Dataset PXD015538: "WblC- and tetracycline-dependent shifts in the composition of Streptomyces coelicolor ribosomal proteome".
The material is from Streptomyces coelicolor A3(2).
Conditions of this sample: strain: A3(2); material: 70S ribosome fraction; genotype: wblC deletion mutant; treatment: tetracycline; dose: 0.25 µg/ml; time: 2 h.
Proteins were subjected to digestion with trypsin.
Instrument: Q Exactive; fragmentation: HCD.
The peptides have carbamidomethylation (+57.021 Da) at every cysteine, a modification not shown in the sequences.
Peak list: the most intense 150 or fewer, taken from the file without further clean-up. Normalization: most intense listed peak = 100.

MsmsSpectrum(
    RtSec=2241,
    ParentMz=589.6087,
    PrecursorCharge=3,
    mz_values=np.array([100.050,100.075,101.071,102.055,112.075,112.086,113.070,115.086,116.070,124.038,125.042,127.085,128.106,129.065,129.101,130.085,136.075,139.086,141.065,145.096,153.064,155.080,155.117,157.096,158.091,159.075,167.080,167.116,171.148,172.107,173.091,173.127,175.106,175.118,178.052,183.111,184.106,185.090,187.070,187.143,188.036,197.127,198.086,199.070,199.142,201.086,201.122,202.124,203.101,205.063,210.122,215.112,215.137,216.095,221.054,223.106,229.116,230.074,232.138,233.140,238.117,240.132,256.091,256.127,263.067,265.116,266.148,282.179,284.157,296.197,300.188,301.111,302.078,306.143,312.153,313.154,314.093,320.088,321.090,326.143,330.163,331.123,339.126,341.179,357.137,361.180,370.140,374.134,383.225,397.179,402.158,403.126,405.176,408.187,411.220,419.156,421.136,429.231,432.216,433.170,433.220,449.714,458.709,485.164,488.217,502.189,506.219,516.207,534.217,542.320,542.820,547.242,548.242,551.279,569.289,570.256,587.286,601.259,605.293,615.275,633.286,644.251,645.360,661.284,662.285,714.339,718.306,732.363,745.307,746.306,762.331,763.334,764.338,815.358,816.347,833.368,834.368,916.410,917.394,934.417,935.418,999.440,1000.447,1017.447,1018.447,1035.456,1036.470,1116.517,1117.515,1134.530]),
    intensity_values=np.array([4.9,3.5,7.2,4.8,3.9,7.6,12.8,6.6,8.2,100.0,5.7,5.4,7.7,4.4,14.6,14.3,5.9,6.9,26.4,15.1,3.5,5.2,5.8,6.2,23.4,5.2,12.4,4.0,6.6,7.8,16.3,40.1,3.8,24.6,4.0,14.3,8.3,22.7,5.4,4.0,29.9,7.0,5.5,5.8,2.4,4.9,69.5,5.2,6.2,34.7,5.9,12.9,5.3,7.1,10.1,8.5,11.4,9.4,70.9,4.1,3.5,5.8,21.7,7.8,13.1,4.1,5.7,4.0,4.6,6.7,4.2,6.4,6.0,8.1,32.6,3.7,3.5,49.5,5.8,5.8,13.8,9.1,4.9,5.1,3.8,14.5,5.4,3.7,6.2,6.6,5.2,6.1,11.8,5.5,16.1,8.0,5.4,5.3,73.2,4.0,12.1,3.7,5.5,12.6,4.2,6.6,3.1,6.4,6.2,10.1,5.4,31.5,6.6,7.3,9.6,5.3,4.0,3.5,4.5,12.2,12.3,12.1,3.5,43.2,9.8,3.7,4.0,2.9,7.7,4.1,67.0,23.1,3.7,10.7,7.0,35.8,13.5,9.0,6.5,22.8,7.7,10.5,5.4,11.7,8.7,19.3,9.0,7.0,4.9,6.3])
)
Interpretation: GM(+15.99)DITVVTTATNDAEGR
Probability: 99%
Mods: oxidation on M2 | Formula: C70H119N21O30S | Precursor mass error: -6.2 ppm | Intensity explained: 69% | Cleavages seen: 15 of 16 | Protein: Large ribosomal subunit protein uL5 (rplE, Q9L0C8) | Taxon: Streptomyces coelicolor | Measured neutral mass: 1765.804 Da | Order not shown by the fragments: G1-M2
Annotated peaks: 175.118 [y1]; 232.138 [y2]; 361.180 [y3]; 432.216 [y4]; 547.242 [y5]; 661.284 [y6]; 762.331 [y7]; 833.368 [y8]; 934.417 [y9]; 1035.456 [y10]; 1134.530 [y11]; 205.063 [b2]; 320.088 [b3]; 433.170 [b4]; 534.217 [b5]; 633.286 [b6]; 158.091 [y1-17]; 215.112 [y2-17]; 644.251 [y6-17]; 745.307 [y7-17]; 815.358 [y8-18]; 816.347 [y8-17]; 408.187 [y8-18^2+]; 916.410 [y9-18]; 917.394 [y9-17]; 458.709 [y9-18^2+]; 1017.447 [y10-18]; 1116.517 [y11-18]; 141.065 [b2-64]; 256.091 [b3-64]; 302.078 [b3-18]; 516.207 [b5-18]; 569.289 [b6-64]; 615.275 [b6-18]; 714.339 [b7-18]; 405.176 [a4]; 605.293 [a6]; 145.096 [TA-28 internal]; 155.080 [TA-18 internal]; 159.075 [DA-28 internal]; 171.148 [VV-28 internal]; 173.091 [TA internal]; 173.127 [TV-28 internal]; 175.106 [TT-28 internal]; 183.111 [TV-18 internal]; 185.090 [TT-18 internal]; 187.070 [DA internal]; 187.143 [IT-28 internal]; 197.127 [IT-18 internal]; 198.086 [TN-18 internal]; 199.142 [VV internal]; 201.086 [AE internal]; 201.122 [TV internal]; 203.101 [TT internal]; 215.137 [IT internal]; 216.095 [TN internal]; 229.116 [DI internal]; 230.074 [ND internal]; 263.067 [M(+15.99)D internal]; 282.179 [TVV-18 internal]; 300.188 [TVV internal]; 301.111 [NDA internal]; 312.153 [DIT-18 internal]; 330.163 [DIT internal]; 331.123 [TND internal]; 402.158 [ATND internal]; 429.231 [DITV internal]; 102.055 [immonium E]; 112.086 [immonium R-17]; 202.124 [TV internal M+1]; 233.140 [y2 M+1]; 313.154 [DIT-18 internal M+1]; 321.090 [b3 M+1]; 433.220 [y4 M+1]; 548.242 [y5 M+1]; 662.285 [y6 M+1]; 746.306 [y7-17 M+1]; 763.334 [y7 M+1]; 764.338 [y7 M+2]; 834.368 [y8 M+1]; 935.418 [y9 M+1]; 1018.447 [y10-18 M+1]; 1117.515 [y11-18 M+1]